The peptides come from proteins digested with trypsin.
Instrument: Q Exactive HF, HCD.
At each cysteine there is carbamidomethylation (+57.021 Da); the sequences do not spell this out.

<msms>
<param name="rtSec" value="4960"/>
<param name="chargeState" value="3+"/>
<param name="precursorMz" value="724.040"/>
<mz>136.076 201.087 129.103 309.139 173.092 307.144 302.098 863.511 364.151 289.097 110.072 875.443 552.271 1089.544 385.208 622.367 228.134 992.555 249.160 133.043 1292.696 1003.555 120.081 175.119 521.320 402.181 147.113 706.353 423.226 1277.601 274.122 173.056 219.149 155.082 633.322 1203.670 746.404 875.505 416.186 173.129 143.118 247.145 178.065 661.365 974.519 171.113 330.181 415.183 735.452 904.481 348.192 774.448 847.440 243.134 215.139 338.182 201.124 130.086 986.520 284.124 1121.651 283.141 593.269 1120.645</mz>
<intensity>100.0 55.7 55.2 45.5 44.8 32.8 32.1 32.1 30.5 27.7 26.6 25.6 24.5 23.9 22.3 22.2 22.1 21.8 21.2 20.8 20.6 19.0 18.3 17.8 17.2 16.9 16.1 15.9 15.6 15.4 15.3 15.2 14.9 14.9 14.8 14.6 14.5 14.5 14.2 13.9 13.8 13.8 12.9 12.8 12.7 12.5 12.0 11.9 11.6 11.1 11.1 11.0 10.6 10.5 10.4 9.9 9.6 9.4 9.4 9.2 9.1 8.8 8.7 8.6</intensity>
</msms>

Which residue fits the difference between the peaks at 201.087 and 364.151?
Gap: 163.064 | Match: tyrosine (Y) | Residue mass: 163.063

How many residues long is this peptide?
Residue count: 19.

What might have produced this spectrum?
AEYLCQIGDKEGALTAFRK, probability 0.99

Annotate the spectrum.
- 120.081: imm F
- 129.103: y1-H2O
- 130.086: y1-NH3
- 133.043: imm C(cam)
- 136.076: imm Y
- 147.113: y1
- 173.092: a2
- 201.087: b2
- 364.151: b3
- 402.181: int LCQ
- 521.320: y4
- 622.367: y5
- 735.452: y6
- 847.440: y15 2+
- 863.511: y8
- 992.555: y9
- 1120.645: y10
- 1121.651: y10 isotope
- 1292.696: y12

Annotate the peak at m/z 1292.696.
The peak at m/z 1292.696 is assigned to y12, which represents the last 12 residues (GDKEGALTAFRK), charge 1+.

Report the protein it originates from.
26S proteasome non-ATPase regulatory subunit 6 (Psmd6, Q99JI4), residues 108 to 126.

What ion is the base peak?
The peak at m/z 136.076 is imm Y: the immonium ion of tyrosine.

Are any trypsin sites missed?
Missed cleavage count: 2; located after K10 and R18.